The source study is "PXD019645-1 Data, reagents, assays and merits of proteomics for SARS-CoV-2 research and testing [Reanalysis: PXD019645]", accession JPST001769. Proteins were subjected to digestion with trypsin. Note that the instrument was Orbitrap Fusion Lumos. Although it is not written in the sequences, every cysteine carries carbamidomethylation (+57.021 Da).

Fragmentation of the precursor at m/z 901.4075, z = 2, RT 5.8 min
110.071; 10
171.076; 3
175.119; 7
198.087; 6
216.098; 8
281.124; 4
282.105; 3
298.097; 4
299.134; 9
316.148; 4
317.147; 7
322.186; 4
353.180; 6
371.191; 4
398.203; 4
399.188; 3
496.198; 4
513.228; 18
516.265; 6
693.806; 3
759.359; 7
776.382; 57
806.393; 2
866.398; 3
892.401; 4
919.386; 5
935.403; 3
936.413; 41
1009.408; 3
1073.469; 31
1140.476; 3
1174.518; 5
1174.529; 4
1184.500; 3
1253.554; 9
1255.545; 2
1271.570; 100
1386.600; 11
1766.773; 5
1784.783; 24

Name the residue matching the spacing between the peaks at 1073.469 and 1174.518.
A residue mass of 101.048, that of threonine (T), matches the observed gap of 101.049.

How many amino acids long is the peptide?
It contains 15 residues.

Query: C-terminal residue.
R, arginine.

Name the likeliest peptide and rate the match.
QSTVDPTHCPYGHFR
P(correct): 0.99
Lower-ranked matches: none found

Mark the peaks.
imm(H) 110.071, y1 175.119, b2-H2O 198.087, b2 216.098, int. HC 298.097, b3-H2O 299.134, int. TVD 316.148, b3 317.147, y2 322.186, b4-H2O 398.203, b4-NH3 399.188, int. PTHC 496.198, b5-H2O 513.228, y4 516.265, y11(2+) 693.806, y6-NH3 759.359, y6 776.382, b8 866.398, parent-H2O(2+) 892.401, y7-NH3 919.386, y7 936.413, b9-NH3 1009.408, y8 1073.469, y9 1174.518, y10-H2O 1253.554, y10 1271.570, y11 1386.600